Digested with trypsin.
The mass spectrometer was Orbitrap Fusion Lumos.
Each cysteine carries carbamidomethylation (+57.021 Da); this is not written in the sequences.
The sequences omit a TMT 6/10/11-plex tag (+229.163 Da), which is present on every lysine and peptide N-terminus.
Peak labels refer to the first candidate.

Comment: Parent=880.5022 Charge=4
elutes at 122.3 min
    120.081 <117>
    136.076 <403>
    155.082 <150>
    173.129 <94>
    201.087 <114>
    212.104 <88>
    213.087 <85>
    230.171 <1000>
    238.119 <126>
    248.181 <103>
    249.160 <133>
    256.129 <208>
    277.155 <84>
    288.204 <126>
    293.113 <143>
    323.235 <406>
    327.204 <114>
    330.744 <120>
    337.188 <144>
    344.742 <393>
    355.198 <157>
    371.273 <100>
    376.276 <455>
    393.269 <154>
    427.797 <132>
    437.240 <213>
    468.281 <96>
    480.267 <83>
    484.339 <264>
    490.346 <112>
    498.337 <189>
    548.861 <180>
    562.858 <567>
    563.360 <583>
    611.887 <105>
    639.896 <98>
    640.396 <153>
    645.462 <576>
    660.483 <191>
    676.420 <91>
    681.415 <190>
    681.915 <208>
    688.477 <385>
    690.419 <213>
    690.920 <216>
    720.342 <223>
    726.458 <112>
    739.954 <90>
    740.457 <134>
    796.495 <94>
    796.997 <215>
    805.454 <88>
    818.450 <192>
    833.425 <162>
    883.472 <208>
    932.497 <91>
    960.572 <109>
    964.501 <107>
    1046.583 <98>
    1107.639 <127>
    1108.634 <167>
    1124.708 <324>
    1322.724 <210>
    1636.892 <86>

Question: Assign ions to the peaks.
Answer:
- y1, 376.276
- y3, 645.462
- y3^2+, 323.235
- y6, 960.572
- y7, 1107.639
- y9, 1322.724
- y12^2+, 818.450
- y14^2+, 964.501
- b2, 688.477
- b2^2+, 344.742
- b3^2+, 393.269
- b5^2+, 498.337
- b6, 1124.708
- b6^2+, 562.858
- b8^2+, 639.896
- b9^2+, 690.419
- b10^2+, 739.954
- b11^2+, 796.495
- b9-18^2+, 681.415
- a2, 660.483
- int PG, 155.082
- int EA, 201.087
- int PGT-18, 238.119
- int LY-28, 249.160
- int PGT, 256.129
- int LY, 277.155
- int YE, 293.113
- int PGTV, 355.198
- int PPLE, 437.240
- int PGTVL, 468.281
- imm F, 120.081
- imm Y, 136.076
- whole tag, 230.171
- b6^2+ isotope, 563.360
- b8^2+ isotope, 640.396
- b9-18^2+ isotope, 681.915
- b9^2+ isotope, 690.920
- b10^2+ isotope, 740.457
- y7 isotope, 1108.634

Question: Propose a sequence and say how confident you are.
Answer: TKPPLEPGTVLYEAELSQFAEDIRK (high, 99%)